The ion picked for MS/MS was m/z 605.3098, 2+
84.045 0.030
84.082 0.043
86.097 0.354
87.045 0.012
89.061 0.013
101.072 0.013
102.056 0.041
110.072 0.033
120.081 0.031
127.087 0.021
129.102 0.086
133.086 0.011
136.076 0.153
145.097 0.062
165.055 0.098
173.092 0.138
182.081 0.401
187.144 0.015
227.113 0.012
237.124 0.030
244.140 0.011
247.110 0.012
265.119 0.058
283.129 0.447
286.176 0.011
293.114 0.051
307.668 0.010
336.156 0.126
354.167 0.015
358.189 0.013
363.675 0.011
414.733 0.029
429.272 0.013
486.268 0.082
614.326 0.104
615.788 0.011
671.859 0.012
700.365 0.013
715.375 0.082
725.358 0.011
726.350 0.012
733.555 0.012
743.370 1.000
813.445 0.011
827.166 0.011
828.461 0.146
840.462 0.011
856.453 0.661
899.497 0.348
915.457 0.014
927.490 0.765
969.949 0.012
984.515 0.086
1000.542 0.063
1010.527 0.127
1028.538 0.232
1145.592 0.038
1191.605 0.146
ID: SRLEQEIATY - very high, 99%
Modifications: none
Formula: C52H84N14O19
Explained intensity: 86%
Cleavages seen: 7 of 9
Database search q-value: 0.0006
Measured neutral mass: 1208.605 Da
Residues the ladder does not order: S1-R2, L3-E4
Fragment matches:
84.045 0.030 "imm E-H2O"
84.082 0.043 "?"
86.097 0.354 "imm L/I"
87.045 0.012 "?"
89.061 0.013 "?"
101.072 0.013 "imm Q"
102.056 0.041 "imm E"
110.072 0.033 "?"
120.081 0.031 "?"
127.087 0.021 "?"
129.102 0.086 "?"
133.086 0.011 "?"
136.076 0.153 "imm Y"
145.097 0.062 "int AT-CO"
165.055 0.098 "?"
173.092 0.138 "int AT"
182.081 0.401 "y1"
187.144 0.015 "?"
227.113 0.012 "b2-NH3"
237.124 0.030 "?"
244.140 0.011 "b2"
247.110 0.012 "?"
265.119 0.058 "y2-H2O"
283.129 0.447 "y2"
286.176 0.011 "int IAT"
293.114 0.051 "?"
307.668 0.010 "b5^2"
336.156 0.126 "y3-H2O"
354.167 0.015 "y3"
358.189 0.013 "?"
363.675 0.011 "b6-NH3^2"
414.733 0.029 "?"
429.272 0.013 "?"
486.268 0.082 "b4"
614.326 0.104 "b5"
615.788 0.011 "?"
671.859 0.012 "?"
700.365 0.013 "?"
715.375 0.082 "a6"
725.358 0.011 "b6-H2O"
726.350 0.012 "?"
733.555 0.012 "?"
743.370 1.000 "b6"
813.445 0.011 "?"
827.166 0.011 "?"
828.461 0.146 "a7"
840.462 0.011 "?"
856.453 0.661 "b7"
899.497 0.348 "a8"
915.457 0.014 "?"
927.490 0.765 "b8"
969.949 0.012 "?"
984.515 0.086 "?"
1000.542 0.063 "a9"
1010.527 0.127 "b9-H2O"
1028.538 0.232 "b9"
1145.592 0.038 "?"
1191.605 0.146 "?"

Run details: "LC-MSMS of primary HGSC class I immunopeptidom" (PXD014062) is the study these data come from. In terms of species, the sample is from Homo sapiens. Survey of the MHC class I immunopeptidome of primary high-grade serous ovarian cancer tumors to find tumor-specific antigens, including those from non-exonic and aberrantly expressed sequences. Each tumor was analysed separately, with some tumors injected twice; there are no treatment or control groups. Experimental condition: material: ovarian tumor tissue; clinical group: high-grade serous ovarian carcinoma; extract: MHC class I immunoprecipitated peptides (W6/32). A protease was not used on the sample before the peptides were measured. Acquisition instrument: Q Exactive HF.